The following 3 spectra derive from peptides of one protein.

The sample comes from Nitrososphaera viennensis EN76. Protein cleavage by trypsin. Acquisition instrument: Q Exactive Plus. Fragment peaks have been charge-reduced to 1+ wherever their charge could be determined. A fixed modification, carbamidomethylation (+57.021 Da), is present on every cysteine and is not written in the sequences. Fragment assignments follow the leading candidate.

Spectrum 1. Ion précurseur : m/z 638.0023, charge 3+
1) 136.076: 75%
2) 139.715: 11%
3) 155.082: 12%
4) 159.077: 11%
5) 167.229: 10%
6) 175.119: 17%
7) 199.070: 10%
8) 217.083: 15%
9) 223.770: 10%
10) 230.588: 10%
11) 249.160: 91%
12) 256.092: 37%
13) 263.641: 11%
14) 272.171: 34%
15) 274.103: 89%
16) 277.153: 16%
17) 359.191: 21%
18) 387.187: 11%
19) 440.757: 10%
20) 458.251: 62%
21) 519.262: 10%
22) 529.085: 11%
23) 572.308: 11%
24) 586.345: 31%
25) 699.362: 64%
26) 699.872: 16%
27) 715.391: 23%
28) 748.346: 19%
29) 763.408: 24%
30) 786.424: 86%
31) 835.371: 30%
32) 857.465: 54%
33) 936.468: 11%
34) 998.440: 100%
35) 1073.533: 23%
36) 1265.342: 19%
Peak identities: int GP (155.082), b2 (159.077), y1 (175.119), int TD-H2O (199.070), int TD (217.083), b3-H2O (256.092), y2 (272.171), b3 (274.103), a4 (359.191), b4 (387.187), y3 (458.251), b11-H2O(2+) (519.262), b6 (572.308), y4 (586.345), y13(2+) (699.362), y5 (715.391), y14(2+) (763.408), y6 (786.424), y7 (857.465), y9 (1073.533)
Best hit: GTDIKGPVASEAAEKWPR [99%]

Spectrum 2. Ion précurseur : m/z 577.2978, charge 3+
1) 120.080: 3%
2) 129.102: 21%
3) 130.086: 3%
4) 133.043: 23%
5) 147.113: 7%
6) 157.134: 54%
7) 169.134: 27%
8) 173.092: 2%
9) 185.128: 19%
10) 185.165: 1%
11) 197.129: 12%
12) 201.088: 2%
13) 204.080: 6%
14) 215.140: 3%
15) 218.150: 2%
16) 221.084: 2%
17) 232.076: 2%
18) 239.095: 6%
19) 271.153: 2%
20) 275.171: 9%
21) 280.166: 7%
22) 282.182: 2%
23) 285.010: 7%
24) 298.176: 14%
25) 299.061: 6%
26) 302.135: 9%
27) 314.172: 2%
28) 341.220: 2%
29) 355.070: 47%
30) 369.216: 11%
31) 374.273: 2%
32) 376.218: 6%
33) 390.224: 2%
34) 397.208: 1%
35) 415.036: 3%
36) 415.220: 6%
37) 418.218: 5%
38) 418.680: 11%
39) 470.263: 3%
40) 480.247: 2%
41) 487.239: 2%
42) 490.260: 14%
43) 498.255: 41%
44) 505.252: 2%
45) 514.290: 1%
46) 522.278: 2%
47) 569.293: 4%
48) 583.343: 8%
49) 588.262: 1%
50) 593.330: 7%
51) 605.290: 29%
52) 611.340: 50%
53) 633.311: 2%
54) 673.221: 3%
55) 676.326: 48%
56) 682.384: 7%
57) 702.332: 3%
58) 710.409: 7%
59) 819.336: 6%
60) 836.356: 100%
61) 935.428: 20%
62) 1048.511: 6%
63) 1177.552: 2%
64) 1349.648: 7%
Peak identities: y1-H2O (129.102), y1-NH3 (130.086), imm(C(cam)) (133.043), y1 (147.113), a2 (157.134), int PV-CO (169.134), int TA (173.092), b2 (185.128), int PV (197.129), int AE (201.088), int CA-CO (204.080), y2 (218.150), int CA (232.076), y3 (275.171), int PVT-H2O (280.166), b3 (282.182), int PVT (298.176), int TAE (302.135), int AEL (314.172), int PVTA (369.216), y4 (376.218), int TAEL (415.220), y8(2+) (418.680), y5 (490.260), int PVTAE (498.255), y6-NH3 (588.262), y6 (605.290), int PVTAEL (611.340), y7 (676.326), b7 (682.384), y8-NH3 (819.336), y8 (836.356), y9 (935.428), y10 (1048.511), y11 (1177.552), y13 (1349.648)
Best hit: ALPVTAELVCADNTGAK [99%]

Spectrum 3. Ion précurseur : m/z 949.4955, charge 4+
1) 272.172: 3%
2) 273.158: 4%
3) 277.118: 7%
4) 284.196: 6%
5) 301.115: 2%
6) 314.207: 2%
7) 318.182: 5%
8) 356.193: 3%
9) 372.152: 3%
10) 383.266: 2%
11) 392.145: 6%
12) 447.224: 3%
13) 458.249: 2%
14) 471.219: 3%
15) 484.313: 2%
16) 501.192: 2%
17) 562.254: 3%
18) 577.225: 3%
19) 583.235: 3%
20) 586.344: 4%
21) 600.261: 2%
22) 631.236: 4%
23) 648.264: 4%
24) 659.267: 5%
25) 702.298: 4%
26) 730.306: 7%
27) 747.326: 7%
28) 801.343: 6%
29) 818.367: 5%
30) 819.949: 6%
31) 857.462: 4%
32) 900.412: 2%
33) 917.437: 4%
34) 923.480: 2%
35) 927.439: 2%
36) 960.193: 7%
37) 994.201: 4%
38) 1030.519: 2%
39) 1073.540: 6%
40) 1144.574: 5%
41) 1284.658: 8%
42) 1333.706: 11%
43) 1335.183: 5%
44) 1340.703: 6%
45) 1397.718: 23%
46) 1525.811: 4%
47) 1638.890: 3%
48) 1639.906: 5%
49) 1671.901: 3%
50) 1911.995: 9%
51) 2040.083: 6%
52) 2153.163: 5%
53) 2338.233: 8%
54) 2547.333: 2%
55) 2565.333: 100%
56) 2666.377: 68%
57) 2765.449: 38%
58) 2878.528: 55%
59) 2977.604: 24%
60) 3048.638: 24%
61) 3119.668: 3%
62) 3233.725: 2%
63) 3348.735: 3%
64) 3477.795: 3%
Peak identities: y2 (272.172), int FE (277.118), int AVL (284.196), int DNA (301.115), int LVT (314.207), b3 (318.182), int NAAV (356.193), int DNAA (372.152), int AVLV (383.266), int FED (392.145), b4 (447.224), y3 (458.249), b5 (562.254), y4 (586.344), b6-NH3 (659.267), b7-NH3 (730.306), b7 (747.326), b8-NH3 (801.343), b8 (818.367), y15(2+) (819.949), y7 (857.462), b9-NH3 (900.412), b9 (917.437), y27(3+) (960.193), b10 (1030.519), y9 (1073.540), y10 (1144.574), y25(2+) (1333.706), y12 (1340.703), y13 (1397.718), y14 (1525.811), y15 (1638.890), y18 (1911.995), y19 (2040.083), y20 (2153.163), y24-H2O (2547.333), y24 (2565.333), y25 (2666.377), y26 (2765.449), y27 (2878.528), y28 (2977.604), y29 (3048.638), y30 (3119.668), y31 (3233.725), y32 (3348.735), y33 (3477.795)
Best hit: VAFEDNAAVLVTPEGEIKGTDIKGPVASEAAEKWPR [99%]

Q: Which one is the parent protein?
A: Large ribosomal subunit protein uL14 (rpl14p, A0A060HD91).

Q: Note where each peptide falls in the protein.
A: ALPVTAELVCADNTGAK (25-41), VAFEDNAAVLVTPEGEIKGTDIKGPVASEAAEKWPR (102-137), GTDIKGPVASEAAEKWPR (120-137).

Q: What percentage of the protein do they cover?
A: The peptides include 53 of the 146 residues of the protein (36%).